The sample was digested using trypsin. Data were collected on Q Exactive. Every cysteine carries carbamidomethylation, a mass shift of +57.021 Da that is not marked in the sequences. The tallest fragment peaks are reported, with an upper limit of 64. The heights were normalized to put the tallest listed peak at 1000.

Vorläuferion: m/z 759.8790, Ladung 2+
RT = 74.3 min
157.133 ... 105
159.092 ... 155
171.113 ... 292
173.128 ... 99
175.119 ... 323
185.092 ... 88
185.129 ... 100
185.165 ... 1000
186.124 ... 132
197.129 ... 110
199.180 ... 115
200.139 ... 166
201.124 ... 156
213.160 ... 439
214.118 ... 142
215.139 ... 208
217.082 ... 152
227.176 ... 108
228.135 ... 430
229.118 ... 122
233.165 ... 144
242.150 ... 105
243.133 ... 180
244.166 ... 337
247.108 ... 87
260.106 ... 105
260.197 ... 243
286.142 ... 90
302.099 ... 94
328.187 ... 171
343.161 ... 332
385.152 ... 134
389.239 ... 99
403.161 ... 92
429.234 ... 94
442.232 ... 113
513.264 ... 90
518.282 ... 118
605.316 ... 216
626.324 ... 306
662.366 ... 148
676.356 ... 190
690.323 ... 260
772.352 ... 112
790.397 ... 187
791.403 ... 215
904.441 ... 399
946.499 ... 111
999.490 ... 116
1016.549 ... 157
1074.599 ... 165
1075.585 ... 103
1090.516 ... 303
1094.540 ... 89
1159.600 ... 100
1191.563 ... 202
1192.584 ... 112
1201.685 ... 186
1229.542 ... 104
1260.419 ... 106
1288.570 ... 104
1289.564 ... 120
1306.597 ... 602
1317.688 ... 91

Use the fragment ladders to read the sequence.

Precursor (2+) at m/z 759.8790: neutral mass 1517.743 Da.

From the C-terminus, the y series, with water plus one proton (19.018) as its origin:
y2 260.197: +241.179 = perhaps K + L/I (order unknown)
y3 389.239: +129.042 = E
y4 518.282: +129.043 = E
y5 605.316: +87.034 = S
y6 676.356: +71.040 = A
y7 790.397: +114.041 = N
y8 904.441: +114.044 = N
y9 1090.516: +186.075 = W
y10 1191.563: +101.047 = T
y11 1306.597: +115.034 = D
Between the last y ion and the whole peptide (MH+): 212.15 = perhaps L/I + V (order unknown)

Take a proton (1.007) as the start and read the b series from the N-terminus:
b2 213.160: +212.153 = perhaps L/I + V (order unknown)
b3 328.187: +115.027 = D
b4 429.234: +101.047 = T

What the steps support is <212.153>DTWNNASEE<241.179>; they leave the rest open.

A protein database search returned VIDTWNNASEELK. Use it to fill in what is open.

Gap 212.153 -> VI (212.152)
Gap 241.179 -> LK (241.179)
The whole peptide comes to 1517.736 Da, against 1517.743 measured.

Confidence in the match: confident, 99%
Labelled peaks: 185.17 -> a2 | 1306.60 -> y11 | 213.16 -> b2 | 904.44 -> y8 | 1090.52 -> y9 | 260.20 -> y2 | 605.32 -> y5 | 1191.56 -> y10 | 676.36 -> y6 | 790.40 -> y7 | 328.19 -> b3 | 159.09 -> imm W | 385.15 -> int DTW-H2O | 1289.56 -> y11-NH3 | 518.28 -> y4 | 1288.57 -> y11-H2O | 389.24 -> y3 | 429.23 -> b4 | 403.16 -> int DTW